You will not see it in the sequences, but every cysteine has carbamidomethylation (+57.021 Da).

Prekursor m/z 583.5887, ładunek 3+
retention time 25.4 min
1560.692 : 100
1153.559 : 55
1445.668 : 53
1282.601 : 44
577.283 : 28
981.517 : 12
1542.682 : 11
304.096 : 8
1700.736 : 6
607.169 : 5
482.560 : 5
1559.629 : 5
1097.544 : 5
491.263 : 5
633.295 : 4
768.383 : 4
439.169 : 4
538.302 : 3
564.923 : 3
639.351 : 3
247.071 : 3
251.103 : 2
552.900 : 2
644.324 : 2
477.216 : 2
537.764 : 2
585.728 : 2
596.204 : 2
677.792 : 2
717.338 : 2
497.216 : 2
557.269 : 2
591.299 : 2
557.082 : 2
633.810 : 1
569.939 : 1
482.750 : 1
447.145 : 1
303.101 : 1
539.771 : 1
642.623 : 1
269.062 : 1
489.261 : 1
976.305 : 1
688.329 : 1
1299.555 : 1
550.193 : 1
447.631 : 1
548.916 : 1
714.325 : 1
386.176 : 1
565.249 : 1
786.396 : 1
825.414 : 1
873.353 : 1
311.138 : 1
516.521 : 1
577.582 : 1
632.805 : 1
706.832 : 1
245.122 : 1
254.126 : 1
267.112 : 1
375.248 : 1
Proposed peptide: GMDYEGDGRETYLSR (near certain)
Mods: none | Chemical formula: C72H109N21O28S | Error: -1.7 ppm | Matched intensity: 81% | Cleavages seen: 8 of 14 | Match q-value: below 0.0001 | Source protein: TonB-dependent receptor (CCNA_00858, A0A0H3C6P3) | Residues: 272-286 | Protein's organism: Caulobacter vibrioides
Explained peaks:
1560.692 : 100 y13
1153.559 : 55 y10
1445.668 : 53 y12
1282.601 : 44 y11
577.283 : 28 y10(2+)
981.517 : 12 y8
1542.682 : 11 y13-H2O
304.096 : 8 b3
1700.736 : 6 unassigned
607.169 : 5 unassigned
482.560 : 5 y12(3+)
1559.629 : 5 unassigned
1097.544 : 5 unassigned
491.263 : 5 y8(2+)
633.295 : 4 y11-NH3(2+)
768.383 : 4 y6
439.169 : 4 unassigned
538.302 : 3 y4
564.923 : 3 unassigned
639.351 : 3 y5
247.071 : 3 unassigned
251.103 : 2 unassigned
552.900 : 2 unassigned
644.324 : 2 unassigned
477.216 : 2 unassigned
537.764 : 2 unassigned
585.728 : 2 unassigned
596.204 : 2 b5
677.792 : 2 unassigned
717.338 : 2 unassigned
497.216 : 2 unassigned
557.269 : 2 unassigned
591.299 : 2 unassigned
557.082 : 2 unassigned
633.810 : 1 unassigned
569.939 : 1 unassigned
482.750 : 1 y8-NH3(2+)
447.145 : 1 unassigned
303.101 : 1 unassigned
539.771 : 1 y9-H2O(2+)
642.623 : 1 unassigned
269.062 : 1 unassigned
489.261 : 1 unassigned
976.305 : 1 unassigned
688.329 : 1 unassigned
1299.555 : 1 unassigned
550.193 : 1 unassigned
447.631 : 1 unassigned
548.916 : 1 unassigned
714.325 : 1 y12-H2O(2+)
386.176 : 1 int. GDGR
565.249 : 1 unassigned
786.396 : 1 unassigned
825.414 : 1 unassigned
873.353 : 1 unassigned
311.138 : 1 unassigned
516.521 : 1 unassigned
577.582 : 1 precursor-H2O(3+)
632.805 : 1 y11-H2O(2+)
706.832 : 1 unassigned
245.122 : 1 y2-NH3
254.126 : 1 unassigned
267.112 : 1 unassigned
375.248 : 1 unassigned

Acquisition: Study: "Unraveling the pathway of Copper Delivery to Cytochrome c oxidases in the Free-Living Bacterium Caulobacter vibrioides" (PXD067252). Sample organism: Caulobacter vibrioides NA1000. The sample: strain: NA1000; material: whole cells. The proteins had been digested by trypsin. The instrument used was timsTOF Pro.